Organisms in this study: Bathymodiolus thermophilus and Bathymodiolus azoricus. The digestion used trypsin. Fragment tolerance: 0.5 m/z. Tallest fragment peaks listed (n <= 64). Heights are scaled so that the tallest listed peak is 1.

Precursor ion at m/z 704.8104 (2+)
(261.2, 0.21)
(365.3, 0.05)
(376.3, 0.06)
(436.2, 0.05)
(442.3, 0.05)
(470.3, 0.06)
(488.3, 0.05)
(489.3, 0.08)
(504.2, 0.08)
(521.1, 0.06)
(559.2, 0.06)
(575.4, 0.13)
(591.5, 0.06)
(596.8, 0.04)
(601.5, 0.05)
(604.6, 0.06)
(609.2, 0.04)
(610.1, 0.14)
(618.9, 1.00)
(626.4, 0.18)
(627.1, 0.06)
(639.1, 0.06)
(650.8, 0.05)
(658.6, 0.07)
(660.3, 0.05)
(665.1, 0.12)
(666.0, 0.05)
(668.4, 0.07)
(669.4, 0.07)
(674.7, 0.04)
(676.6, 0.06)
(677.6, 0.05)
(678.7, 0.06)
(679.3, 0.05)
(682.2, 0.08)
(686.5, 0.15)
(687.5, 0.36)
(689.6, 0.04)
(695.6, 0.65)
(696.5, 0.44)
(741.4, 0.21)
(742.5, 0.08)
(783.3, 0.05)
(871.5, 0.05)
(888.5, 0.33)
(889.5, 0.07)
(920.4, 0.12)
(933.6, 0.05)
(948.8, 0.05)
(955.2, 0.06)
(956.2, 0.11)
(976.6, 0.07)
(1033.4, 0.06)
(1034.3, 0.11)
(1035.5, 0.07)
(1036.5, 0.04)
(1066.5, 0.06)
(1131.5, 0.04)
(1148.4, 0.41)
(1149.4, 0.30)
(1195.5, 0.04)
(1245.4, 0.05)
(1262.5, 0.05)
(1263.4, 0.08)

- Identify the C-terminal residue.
  Lysine, K.

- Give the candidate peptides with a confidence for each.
  GDSNFFDHLDNK [near certain, 99%]

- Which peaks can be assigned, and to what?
  261.2 -> y2; 376.3 -> y3; 489.3 -> y4; 504.2 -> b5-NH3; 521.1 -> b5; 575.4 -> y9^2+; 618.9 -> y10^2+; 626.4 -> y5; 668.4 -> b6; 695.6 -> precursor-H2O^2+; 741.4 -> y6; 742.5 -> y6 isotope; 783.3 -> b7; 871.5 -> y7-NH3; 888.5 -> y7; 889.5 -> y7 isotope; 920.4 -> b8; 1033.4 -> b9; 1148.4 -> b10; 1245.4 -> b11-NH3; 1262.5 -> b11

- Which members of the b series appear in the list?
  b5, b6, b7, b8, b9, b10 and b11.

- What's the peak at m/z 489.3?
  Ion y4 is the peak at m/z 489.3: the last 4 residues (LDNK), charge 1+.

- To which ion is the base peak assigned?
  The identity of the m/z 618.9 peak is y10^2+: the last 10 residues (SNFFDHLDNK), charge 2+.